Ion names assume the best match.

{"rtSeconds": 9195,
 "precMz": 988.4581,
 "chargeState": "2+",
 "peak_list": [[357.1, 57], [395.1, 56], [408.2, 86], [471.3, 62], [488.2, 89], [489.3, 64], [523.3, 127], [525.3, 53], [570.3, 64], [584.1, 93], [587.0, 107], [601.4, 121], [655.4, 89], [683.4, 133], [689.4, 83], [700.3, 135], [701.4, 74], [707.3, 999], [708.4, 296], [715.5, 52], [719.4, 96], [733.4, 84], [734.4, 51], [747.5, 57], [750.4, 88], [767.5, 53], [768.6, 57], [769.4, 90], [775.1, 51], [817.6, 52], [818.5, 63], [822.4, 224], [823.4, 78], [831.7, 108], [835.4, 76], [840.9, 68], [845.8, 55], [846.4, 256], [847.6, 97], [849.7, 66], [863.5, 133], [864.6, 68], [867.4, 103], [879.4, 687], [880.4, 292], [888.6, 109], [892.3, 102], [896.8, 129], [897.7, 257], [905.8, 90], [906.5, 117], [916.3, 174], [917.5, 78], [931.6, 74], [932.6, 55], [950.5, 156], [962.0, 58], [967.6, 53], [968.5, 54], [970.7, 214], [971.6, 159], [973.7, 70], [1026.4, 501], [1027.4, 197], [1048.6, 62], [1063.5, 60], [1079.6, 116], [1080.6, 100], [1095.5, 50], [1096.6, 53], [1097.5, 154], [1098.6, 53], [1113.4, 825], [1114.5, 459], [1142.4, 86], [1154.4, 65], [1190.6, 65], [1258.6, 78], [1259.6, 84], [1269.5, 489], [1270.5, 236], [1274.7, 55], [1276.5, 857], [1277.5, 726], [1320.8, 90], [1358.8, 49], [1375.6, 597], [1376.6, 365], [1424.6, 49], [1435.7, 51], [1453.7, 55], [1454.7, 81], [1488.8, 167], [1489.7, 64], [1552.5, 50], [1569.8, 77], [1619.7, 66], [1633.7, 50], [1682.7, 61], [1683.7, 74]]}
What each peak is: 357.1 b(3); 408.2 y(3); 471.3 b(4)-NH3; 488.2 b(4); 523.3 y(4); 601.4 b(5); 683.4 b(6)-NH3; 689.4 y(6)-H2O; 700.3 b(6); 701.4 b(6) isotope; 707.3 y(6); 708.4 y(6) isotope; 822.4 y(7); 823.4 y(7) isotope; 835.4 a(7); 846.4 b(7)-NH3; 847.6 b(7)-NH3 isotope; 863.5 b(7); 864.6 b(7) isotope; 879.4 y(8); 880.4 y(8) isotope; 950.5 b(8); 1026.4 y(9); 1027.4 y(9) isotope; 1079.6 b(9)-H2O; 1080.6 b(9)-H2O isotope; 1095.5 y(10)-H2O; 1097.5 b(9); 1098.6 b(9) isotope; 1113.4 y(10); 1114.5 y(10) isotope; 1154.4 b(10); 1258.6 y(11)-H2O; 1259.6 y(11)-NH3; 1269.5 b(11); 1270.5 b(11) isotope; 1276.5 y(11); 1277.5 y(11) isotope; 1375.6 y(12); 1376.6 y(12) isotope; 1435.7 b(13)-H2O; 1453.7 b(13); 1488.8 y(13); 1489.7 y(13) isotope; 1619.7 y(14); 1682.7 b(15); 1683.7 b(15) isotope
Proposed sequence: LNEMIVYSFGDPSN[Deamidated]NFK [leaning, 65%] / LNEMIVYSFGDPSNN[Deamidated]FK [doubtful, 30%]
Positional isomers that this scan does not fully resolve.
Precursor neutral mass: 1974.902 Da

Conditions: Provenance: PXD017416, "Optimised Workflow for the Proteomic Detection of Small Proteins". It compares small protein enrichment on small-pore solid phase material, alternative proteases to trypsin (Lys-C, Arg-C, chymotrypsin) and a proteogenomic search database, and applies the protocol to cells grown under 14 conditions. Conditions of this sample: organism: Bacillus subtilis; strain: 168 trp+; material: cells; extract: Arg-C digest; method: LTQ Orbitrap Elite, CID. Digestion protease: trypsin. Which fragmentation method? CID. Fragment m/z values are accurate only to about 0.5.